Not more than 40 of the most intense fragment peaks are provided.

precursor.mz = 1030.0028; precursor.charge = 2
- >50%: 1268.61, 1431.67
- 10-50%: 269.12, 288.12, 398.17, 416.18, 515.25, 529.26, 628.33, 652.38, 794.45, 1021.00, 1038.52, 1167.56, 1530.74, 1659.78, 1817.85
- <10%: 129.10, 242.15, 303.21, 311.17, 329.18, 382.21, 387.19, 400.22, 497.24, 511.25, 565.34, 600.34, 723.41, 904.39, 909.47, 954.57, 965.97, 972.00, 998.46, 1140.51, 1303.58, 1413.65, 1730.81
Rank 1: GAISAEVYTEEDAASYVRK, probability 99%
PTMs: none | Error: +0.2 ppm | Matched intensity: 83% | From protein: cAMP-dependent protein kinase type I-alpha regulatory subunit (PRKAR1A, P10644)
Peaks accounted for:
  303.21 y2 +RK
  565.34 y4 +YV
  652.38 y5 +S
  723.41 y6 +A
  794.45 y7 +A
  909.47 y8 +D
  1038.52 y9 +E
  1167.56 y10 +E
  1268.61 y11 +T
  1431.67 y12 +Y
  1530.74 y13 +V
  1659.78 y14 +E
  1730.81 y15 +A
  1817.85 y16 +S
  965.97 y17 2+ +I
  242.15 b3 +GAI
  329.18 b4 +S
  400.22 b5 +A
  529.26 b6 +E
  628.33 b7 +V
  129.10 y1-H2O
  1413.65 y12-H2O
  311.17 b4-H2O
  382.21 b5-H2O
  511.25 b6-H2O
  600.34 a7
  1021.00 precursor-H2O 2+
  288.12 SAE internal
  387.19 SAEV internal

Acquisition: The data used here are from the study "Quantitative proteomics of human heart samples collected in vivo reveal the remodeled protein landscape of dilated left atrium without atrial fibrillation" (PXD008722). Species of origin: Homo sapiens. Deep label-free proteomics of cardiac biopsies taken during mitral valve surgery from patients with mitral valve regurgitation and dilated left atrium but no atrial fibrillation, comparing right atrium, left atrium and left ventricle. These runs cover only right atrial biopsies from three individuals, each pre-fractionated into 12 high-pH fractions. Experimental condition: material: right atrium biopsy; clinical group: mitral valve regurgitation; fraction: 11. Proteins were digested with trypsin. The mass spectrometer used was Q Exactive, with HCD as the fragmentation method.